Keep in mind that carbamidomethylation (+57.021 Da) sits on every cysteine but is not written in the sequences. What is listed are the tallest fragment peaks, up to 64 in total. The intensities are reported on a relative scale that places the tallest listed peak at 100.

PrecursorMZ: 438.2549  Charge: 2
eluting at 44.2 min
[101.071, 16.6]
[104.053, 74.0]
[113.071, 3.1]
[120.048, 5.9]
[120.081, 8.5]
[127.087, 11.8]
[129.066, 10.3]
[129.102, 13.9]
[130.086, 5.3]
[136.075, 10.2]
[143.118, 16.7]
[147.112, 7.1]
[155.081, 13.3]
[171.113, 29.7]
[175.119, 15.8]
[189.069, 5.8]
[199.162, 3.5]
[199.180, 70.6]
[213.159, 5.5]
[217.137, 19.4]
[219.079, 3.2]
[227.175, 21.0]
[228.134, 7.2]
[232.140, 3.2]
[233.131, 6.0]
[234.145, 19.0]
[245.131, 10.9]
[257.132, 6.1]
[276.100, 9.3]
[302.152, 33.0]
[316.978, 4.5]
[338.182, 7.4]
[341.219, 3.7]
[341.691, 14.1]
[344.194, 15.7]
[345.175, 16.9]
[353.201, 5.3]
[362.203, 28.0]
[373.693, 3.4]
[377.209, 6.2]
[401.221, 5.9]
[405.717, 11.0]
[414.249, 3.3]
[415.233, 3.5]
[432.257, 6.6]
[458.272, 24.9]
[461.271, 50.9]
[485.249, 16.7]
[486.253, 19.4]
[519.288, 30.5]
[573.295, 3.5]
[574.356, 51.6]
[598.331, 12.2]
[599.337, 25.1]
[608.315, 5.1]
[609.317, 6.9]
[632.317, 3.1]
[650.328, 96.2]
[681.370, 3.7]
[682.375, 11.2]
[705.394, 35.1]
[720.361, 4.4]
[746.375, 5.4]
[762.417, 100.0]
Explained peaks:
* 101.071 = Imm-Q
* 104.053 = Imm-M
* 129.102 = y1-H2O
* 130.086 = y1-NH3
* 143.118 = a2
* 147.112 = y1
* 171.113 = b2
* 189.069 = int GM
* 213.159 = int LV
* 217.137 = int ML-CO
* 228.134 = int VQ
* 234.145 = y2
* 245.131 = int ML
* 302.152 = b3
* 341.219 = int LVQ
* 344.194 = y3-H2O
* 345.175 = y3-NH3
* 353.201 = y6++
* 362.203 = y3
* 401.221 = int GMLV
* 415.233 = b4
* 461.271 = y4
* 574.356 = y5
* 705.394 = y6
* 762.417 = y7
Candidate: LGMLVQSK, probability 99%
Elemental formula: C38H70N10O11S; Theoretical neutral mass: 874.4946 Da; Error: +0.7 ppm; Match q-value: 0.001; Source protein: Chlorophyll a-b binding protein, chloroplastic (AXG93_1440s1100, A0A176W1W6); Protein positions: 214-221; Precursor neutral mass: 874.495 Da; Cleavage: one end was not made by the enzyme

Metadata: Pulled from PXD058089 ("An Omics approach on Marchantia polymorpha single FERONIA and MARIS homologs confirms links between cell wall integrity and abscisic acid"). The sample under study is from Marchantia polymorpha. Conditions of this sample: run type: fraction series; material: thallus with rhizoids; pooled conditions: Tak-1, Tak-2, Mpfer-1, Mpmri-1; extract: strong cation exchange fractionation; fraction: SCX fraction 8. Protease: trypsin. Run on Q Exactive Plus, fragmented with HCD.